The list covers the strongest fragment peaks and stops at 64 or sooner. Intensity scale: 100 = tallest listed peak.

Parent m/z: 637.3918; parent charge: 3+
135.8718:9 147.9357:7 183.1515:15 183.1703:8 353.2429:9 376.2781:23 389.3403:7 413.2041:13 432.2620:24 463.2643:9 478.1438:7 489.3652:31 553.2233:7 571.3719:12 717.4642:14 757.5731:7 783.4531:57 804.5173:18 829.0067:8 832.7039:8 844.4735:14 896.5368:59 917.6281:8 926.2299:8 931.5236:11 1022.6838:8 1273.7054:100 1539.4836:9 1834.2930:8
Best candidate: (+229.16)-LDLPDLPLSDLLK(+229.16)
Confidence: 99%
Chemical formula: C83[13C]8H154N16[15N]2O25 | Theoretical neutral mass: 1909.1542 Da | Precursor mass error: -0.3 ppm | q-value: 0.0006 | Source protein: Cytospin-B (Specc1, Q5SXY1) | Location: 885-897 | Measured neutral mass: 1909.154 Da | Order not fixed by the main ion series: L1-L3, P4-D5, P7-L8, S9-L11
Assignments: 896.5368 -> b6, 783.4531 -> b5, 489.3652 -> y2, 376.2781 -> y1, 804.5173 -> y5, 413.2041 -> int. PLSD, 571.3719 -> b3

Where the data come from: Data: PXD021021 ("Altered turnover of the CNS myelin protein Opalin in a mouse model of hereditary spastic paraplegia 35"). This sample is of Mus musculus origin. The sample: material: brain myelin; mixed conditions: wild type and FA2H knockout at 6, 13 and 17 months. Digest: trypsin. Acquisition was done on LTQ Orbitrap Velos. Fragment peaks have been charge-reduced to 1+ wherever their charge could be determined.